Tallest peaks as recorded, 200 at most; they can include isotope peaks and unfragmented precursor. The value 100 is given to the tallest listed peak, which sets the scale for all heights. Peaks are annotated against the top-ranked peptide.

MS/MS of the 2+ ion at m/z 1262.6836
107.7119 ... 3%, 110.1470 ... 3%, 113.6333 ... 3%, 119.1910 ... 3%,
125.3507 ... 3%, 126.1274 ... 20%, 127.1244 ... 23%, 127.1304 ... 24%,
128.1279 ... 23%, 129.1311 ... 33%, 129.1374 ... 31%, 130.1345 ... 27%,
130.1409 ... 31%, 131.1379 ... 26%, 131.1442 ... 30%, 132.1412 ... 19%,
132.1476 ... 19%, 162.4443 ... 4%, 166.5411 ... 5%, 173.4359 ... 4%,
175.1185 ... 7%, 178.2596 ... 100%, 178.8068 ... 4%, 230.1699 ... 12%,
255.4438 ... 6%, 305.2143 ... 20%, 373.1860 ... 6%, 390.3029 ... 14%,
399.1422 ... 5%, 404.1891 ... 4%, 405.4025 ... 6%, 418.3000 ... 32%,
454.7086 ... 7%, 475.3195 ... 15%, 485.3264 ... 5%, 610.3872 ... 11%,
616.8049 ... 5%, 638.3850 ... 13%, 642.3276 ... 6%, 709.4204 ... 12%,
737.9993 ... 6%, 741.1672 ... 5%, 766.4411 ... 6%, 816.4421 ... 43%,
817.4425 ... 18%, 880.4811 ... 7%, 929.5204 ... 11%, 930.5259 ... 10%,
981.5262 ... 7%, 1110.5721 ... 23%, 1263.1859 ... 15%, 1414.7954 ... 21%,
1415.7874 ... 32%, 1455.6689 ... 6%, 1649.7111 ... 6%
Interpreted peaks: y1 (175.1185) | y7 (816.4421) | y8 (929.5204) | y12 (1414.7954) | b1 (418.3000) | b2 (475.3195) | b3 (638.3850) | b4 (709.4204) | b5 (766.4411) | b6 (880.4811) | b7 (981.5262) | b8 (1110.5721) | a1 (390.3029) | a3 (610.3872) | int PQF (373.1860) | int PSC(cam)IAI (642.3276) | whole tag (305.2143) | reporter ion (126.1274) | reporter ion (127.1244) | reporter ion (127.1304) | reporter ion (128.1279) | reporter ion (129.1311) | reporter ion (129.1374) | reporter ion (130.1345) | reporter ion (130.1409) | reporter ion (131.1379) | reporter ion (131.1442) | reporter ion (132.1412) | reporter ion (132.1476) | y7+i (817.4425) | y8+i (930.5259) | y12+i (1415.7874)
Rank 1: (tmtpro)-LGYAGNTEPQFIIPSC(cam)IAIR
Match confidence: almost certain
Modifications: a TMTpro tag on the N-terminus and carbamidomethylation on C16; Elemental formula: C108[13C]7H183N27[15N]2O32S; Calculated mass: 2523.3480 Da; Intensity explained: 74%; Protein match: Actin-related protein 3B (Actr3b, Q641P0); Neutral mass: 2523.353 Da; Residues whose order the peaks leave open: P9-I12, P14-I19

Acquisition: The sample material stems from Mus musculus. Proteins were subjected to digestion with trypsin. Note that the data were acquired on Orbitrap Fusion Lumos with HCD fragmentation.